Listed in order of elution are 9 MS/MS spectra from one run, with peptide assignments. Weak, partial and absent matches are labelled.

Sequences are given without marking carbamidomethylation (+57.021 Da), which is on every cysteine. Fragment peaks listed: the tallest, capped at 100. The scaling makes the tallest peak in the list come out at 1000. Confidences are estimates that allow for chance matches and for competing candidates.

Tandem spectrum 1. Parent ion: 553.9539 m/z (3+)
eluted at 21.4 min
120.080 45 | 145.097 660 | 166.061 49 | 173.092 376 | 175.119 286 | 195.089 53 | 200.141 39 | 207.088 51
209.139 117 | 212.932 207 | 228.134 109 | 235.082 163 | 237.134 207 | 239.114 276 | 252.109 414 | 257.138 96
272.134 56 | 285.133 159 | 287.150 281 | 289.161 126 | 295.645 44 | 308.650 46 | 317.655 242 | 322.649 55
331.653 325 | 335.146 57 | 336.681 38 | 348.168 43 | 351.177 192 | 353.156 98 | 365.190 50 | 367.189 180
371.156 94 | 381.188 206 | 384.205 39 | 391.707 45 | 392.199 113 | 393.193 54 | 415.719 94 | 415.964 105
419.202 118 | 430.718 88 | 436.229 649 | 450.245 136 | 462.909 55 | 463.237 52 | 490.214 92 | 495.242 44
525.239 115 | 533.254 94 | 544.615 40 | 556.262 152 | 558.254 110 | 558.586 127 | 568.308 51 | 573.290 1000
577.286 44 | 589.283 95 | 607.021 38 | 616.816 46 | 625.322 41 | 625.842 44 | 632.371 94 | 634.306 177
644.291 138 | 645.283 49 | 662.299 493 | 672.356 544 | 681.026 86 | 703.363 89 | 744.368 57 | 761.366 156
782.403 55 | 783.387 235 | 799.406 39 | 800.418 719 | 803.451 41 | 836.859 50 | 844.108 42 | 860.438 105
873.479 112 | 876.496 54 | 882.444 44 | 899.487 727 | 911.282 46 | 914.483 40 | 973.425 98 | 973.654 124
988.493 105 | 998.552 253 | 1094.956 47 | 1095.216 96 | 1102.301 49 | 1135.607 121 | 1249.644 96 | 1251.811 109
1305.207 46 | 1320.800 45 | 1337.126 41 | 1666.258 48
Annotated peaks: no ion series assigned
Proposed peptides: no reliable match

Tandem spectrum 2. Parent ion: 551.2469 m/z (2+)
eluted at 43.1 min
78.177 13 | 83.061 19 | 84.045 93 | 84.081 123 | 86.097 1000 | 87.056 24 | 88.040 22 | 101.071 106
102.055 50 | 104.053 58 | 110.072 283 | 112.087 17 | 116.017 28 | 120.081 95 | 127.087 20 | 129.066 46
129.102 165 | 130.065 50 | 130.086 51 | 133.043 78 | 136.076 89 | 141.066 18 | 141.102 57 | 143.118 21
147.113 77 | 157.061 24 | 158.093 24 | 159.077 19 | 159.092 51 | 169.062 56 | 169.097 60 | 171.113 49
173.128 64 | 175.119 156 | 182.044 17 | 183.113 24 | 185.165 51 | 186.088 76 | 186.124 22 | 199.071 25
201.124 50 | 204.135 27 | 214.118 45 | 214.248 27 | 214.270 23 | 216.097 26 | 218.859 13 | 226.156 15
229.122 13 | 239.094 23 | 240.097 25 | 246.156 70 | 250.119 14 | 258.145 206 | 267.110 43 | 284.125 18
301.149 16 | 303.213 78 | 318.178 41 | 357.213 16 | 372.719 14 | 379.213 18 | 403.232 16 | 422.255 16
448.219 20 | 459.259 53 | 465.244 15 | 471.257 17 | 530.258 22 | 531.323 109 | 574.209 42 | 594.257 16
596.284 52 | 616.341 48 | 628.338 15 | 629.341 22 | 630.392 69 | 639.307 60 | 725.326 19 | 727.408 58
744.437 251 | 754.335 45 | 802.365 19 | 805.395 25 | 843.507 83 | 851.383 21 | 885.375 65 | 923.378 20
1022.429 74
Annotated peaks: y1 147.113; y2 204.135; y3 318.178; y4 465.244; y5 596.284; y6 725.326; b2 229.122; y1-H2O 129.102; y1-NH3 130.086; y2-H2O 186.124; y3-NH3 301.149; y4-NH3 448.219; a2 201.124; immonium E-H2O 84.045; immonium K-NH3 84.081; immonium L/I 86.097; immonium N 87.056; immonium D 88.040; immonium E 102.055; immonium M 104.053; immonium F 120.081
Proposed peptides:
#1 IDM(ox)EMFNGK selected as M+1 | 90%
Chemical formula: C46H73N11O16S2; Theoretical neutral mass: 1099.4678 Da

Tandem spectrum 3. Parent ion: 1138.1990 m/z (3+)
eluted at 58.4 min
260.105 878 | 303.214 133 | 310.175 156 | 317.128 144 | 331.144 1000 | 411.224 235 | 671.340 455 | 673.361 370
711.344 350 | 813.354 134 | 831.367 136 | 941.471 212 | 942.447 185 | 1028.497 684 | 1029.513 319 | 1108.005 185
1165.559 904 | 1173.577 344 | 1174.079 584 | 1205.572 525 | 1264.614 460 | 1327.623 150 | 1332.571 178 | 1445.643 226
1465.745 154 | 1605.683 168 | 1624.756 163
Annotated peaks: y6 673.361; y8 941.471; y9 1028.497; y10 1165.559; y11 1264.614; y14 1624.756; y21 2+ 1205.572; b2 260.105; b3 331.144; y21-CH4SO 2+ 1173.577; internal GMQ 317.128; y21-CH4SO 2+ isotope 1174.079
Proposed peptides:
#1 MQALGMQGGQPVSQNLM(ox)CSIVHSHMSQSPVR selected as M+1 | 75%
#2 anything else | 25%

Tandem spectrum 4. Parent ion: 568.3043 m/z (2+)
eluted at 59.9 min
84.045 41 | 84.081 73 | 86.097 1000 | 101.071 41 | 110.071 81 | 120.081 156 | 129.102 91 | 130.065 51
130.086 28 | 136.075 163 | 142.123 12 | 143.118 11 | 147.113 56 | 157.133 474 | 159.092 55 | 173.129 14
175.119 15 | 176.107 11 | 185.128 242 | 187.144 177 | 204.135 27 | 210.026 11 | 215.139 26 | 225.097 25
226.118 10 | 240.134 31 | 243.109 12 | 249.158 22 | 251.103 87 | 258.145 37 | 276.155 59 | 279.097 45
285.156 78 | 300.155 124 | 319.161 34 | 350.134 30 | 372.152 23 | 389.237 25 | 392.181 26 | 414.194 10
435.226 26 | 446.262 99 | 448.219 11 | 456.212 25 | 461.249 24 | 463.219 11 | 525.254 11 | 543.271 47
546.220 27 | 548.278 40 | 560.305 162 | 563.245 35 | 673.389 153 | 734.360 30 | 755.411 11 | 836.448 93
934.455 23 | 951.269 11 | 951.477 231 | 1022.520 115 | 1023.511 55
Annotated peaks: y1 147.113; y2 276.155; y3 389.237; y4 446.262; y5 560.305; y6 673.389; y7 836.448; y8 951.477; y9 1022.520; b2 185.128; b3 300.155; b4 463.219; y1-H2O 129.102; y1-NH3 130.086; y2-H2O 258.145; y5-NH3 543.271; y8-NH3 934.455; a2 157.133; a4 435.226; internal DY-CO 251.103; internal DY 279.097; internal LNG 285.156; internal ADY 350.134; internal DYL 392.181; internal YLNG 448.219; immonium E-H2O 84.045; immonium K-NH3 84.081; immonium L/I 86.097; immonium Y 136.075
Proposed peptides:
#1 LADYLNGLEK | 75%
#2 anything else | 25%

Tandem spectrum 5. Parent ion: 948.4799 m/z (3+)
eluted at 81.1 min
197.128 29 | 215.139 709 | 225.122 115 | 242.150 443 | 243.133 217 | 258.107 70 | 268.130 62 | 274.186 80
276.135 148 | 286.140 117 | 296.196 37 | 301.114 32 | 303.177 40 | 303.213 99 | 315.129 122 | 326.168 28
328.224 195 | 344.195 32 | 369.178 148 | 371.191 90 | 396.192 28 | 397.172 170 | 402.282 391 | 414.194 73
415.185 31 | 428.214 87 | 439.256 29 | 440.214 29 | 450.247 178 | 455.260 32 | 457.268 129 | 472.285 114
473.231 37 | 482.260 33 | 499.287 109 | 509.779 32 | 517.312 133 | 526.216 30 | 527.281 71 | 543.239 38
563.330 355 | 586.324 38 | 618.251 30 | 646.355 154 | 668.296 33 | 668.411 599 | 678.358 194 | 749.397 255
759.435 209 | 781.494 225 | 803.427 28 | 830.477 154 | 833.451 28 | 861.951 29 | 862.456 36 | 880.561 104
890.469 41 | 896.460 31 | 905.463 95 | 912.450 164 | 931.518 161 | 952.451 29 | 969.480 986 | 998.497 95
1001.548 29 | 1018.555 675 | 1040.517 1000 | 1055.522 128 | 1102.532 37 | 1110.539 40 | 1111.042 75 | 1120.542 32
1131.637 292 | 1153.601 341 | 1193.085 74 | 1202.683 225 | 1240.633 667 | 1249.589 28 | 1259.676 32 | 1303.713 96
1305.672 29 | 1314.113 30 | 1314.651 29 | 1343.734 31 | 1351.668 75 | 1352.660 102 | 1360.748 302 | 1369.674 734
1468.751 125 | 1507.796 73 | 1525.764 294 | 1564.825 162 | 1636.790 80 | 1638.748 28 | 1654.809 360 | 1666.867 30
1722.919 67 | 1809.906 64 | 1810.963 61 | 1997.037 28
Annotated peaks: y2 274.186; y4 472.285; y6 668.411; y7 781.494; y8 880.561; y11 1259.676; y15 2+ 861.951; b10 1120.542; y4-NH3 455.260; b10-H2O 1102.532; y15 2+ isotope 862.456
Proposed peptides:
#1 AKDIIDTTDFGQDYTDYVIPVPTVR selected as M+1 | 55%
#2 anything else | 45%

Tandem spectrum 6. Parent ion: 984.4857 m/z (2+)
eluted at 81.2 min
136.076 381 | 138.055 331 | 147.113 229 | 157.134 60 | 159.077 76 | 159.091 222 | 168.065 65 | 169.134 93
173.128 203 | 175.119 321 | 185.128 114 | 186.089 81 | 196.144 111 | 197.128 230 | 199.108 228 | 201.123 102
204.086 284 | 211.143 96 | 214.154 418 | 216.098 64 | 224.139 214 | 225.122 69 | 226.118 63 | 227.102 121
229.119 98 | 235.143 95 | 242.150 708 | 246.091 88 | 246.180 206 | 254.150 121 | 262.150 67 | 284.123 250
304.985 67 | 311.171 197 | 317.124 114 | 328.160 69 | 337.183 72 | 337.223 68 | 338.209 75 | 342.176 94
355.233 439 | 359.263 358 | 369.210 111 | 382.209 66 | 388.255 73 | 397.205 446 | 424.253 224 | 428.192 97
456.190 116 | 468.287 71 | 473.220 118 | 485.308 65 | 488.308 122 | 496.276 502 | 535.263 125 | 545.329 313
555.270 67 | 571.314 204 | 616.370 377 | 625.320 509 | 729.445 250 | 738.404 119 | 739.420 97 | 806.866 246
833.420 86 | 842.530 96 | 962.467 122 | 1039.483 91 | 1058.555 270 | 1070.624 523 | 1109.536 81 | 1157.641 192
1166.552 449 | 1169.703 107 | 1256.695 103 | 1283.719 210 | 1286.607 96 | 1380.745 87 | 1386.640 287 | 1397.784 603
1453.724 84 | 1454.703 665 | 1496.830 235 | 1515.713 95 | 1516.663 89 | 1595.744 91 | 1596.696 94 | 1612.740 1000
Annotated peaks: y1 175.119; y2 262.150; y4 535.263; y7 833.420; y8 962.467; y9 1109.536; y9 2+ 555.270; y10 1166.552; y12 1386.640; y14 1612.740; y14 2+ 806.866; b2 242.150; b3 355.233; y8-NH3 2+ 473.220; b2-H2O 224.139; b2-NH3 225.122; b3-H2O 337.223; b3-NH3 338.209; a2 214.154; internal PEG 284.123; internal LPEG 397.205; immonium Y 136.076; immonium W 159.091
Proposed peptides:
#1 QLLPEGYGFENAISWSR selected as M+1 | 99%
Chemical formula: C90H131N23O27; Theoretical neutral mass: 1965.9585 Da

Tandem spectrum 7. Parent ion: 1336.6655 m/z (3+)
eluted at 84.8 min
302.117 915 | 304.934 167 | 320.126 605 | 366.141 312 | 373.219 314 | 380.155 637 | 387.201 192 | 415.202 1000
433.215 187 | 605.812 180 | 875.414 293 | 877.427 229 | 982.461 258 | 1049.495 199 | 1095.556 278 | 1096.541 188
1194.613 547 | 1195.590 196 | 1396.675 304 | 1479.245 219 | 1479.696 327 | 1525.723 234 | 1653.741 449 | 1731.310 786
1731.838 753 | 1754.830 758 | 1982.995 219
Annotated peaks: y3 373.219; y8 982.461; y9 1095.556; y10 1194.613; y12 1396.675; y13 1525.723; y16 1754.830; y27 2+ 1479.245; b3 320.126; b4 433.215; b3-H2O 302.117; b4-H2O 415.202
Proposed peptides:
#1 TMSIITSDSIGLYHAAFTDKVTGAESDVLTTMFEPTR selected as M+2 | 90%
Chemical formula: C175H277N43O60S2; Theoretical neutral mass: 4004.9387 Da

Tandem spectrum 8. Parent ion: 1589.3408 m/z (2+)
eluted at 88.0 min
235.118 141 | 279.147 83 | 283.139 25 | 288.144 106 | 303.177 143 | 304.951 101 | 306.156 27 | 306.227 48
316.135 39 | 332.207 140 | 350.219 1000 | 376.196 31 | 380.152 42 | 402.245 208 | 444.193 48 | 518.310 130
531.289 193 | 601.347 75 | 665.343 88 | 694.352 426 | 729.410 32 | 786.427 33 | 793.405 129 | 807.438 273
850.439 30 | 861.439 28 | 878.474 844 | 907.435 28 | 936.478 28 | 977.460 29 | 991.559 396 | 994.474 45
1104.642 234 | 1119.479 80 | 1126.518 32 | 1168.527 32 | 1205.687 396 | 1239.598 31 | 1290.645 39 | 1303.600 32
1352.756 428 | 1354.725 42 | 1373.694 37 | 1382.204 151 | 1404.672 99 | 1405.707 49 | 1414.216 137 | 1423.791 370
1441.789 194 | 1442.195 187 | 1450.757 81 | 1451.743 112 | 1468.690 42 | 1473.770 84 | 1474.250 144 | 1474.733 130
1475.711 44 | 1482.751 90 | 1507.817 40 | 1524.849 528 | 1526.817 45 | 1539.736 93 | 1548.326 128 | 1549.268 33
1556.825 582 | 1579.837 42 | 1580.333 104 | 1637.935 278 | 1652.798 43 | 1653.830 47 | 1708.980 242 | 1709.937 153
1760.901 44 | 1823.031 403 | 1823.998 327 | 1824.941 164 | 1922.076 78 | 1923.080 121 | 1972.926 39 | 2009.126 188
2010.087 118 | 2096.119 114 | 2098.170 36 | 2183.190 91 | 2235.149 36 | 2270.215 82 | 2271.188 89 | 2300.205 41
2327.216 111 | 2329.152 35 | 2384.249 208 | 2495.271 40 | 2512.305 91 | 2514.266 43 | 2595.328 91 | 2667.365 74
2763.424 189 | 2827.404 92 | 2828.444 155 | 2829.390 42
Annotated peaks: y2 303.177; y3 402.245; y4 531.289; y5 694.352; y6 807.438; y7 878.474; y8 991.559; y9 1104.642; y10 1205.687; y11 1352.756; y12 1423.791; y13 1524.849; y14 1637.935; y15 1708.980; y16 1823.031; y17 1922.076; y18 2009.126; y19 2096.119; y20 2183.190; y21 2270.215; y22 2327.216; y23 2384.249; y24 2512.305; y27 2827.404; y27 2+ 1414.216; y28 2+ 1482.751; b3 350.219; b5 518.310; b6 665.343; b7 793.405; b8 850.439; b9 907.435; b10 994.474; b12 1168.527; b15 1468.690; b16 1539.736; b17 1652.798; y7-NH3 861.439; y13-NH3 1507.817; y24-NH3 2495.271; y25-CH4SO 2595.328; y27-CH4SO 2763.424; y27-NH3 2+ 1405.707; y28-CH4SO 2+ 1450.757; y28-H2O 2+ 1473.770; y28-NH3 2+ 1474.250; b3-H2O 332.207; b6-CH4SO 601.347; b7-CH4SO 729.410; b8-CH4SO 786.427; b10-NH3 977.460; b14-CH4SO 1290.645; b19-CH4SO 1760.901; precursor-CH4SO 2+ 1556.825; precursor-H2O 2+ 1579.837; precursor-NH3 2+ 1580.333; internal HP 235.118; internal HPA 306.156; internal PAM(ox) 316.135; internal PAM(ox)Q 444.193; y17 isotope 1923.080
Proposed peptides:
#1 VIHPAM(ox)QGGSSSSVNALTAFTLIALYEVQR selected as M+1 | 90%
Chemical formula: C140H226N38O44S; Theoretical neutral mass: 3175.6336 Da

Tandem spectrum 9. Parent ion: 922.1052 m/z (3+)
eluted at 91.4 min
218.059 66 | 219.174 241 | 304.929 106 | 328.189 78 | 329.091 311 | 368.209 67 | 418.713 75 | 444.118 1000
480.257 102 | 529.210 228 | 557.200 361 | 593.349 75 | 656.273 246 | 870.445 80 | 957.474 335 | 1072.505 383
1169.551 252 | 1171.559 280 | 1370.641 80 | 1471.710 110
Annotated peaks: y4 480.257; y5 593.349; y7 870.445; y8 957.474; y9 1072.505; y10 1171.559; y13 1471.710; b2 218.059; b3 329.091; b4 444.118; b5 557.200; b6 656.273; a5 529.210; internal DLV 328.189
Proposed peptides:
#1 CGQ(-nh3)DLVLDVFYTAQVDSNYIFSAR | 75%
#2 anything else | 25%

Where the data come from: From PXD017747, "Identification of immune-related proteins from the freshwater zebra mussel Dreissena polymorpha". Sample from Dreissena polymorpha. Proteolytic enzyme: trypsin. MS instrument: Q Exactive HF.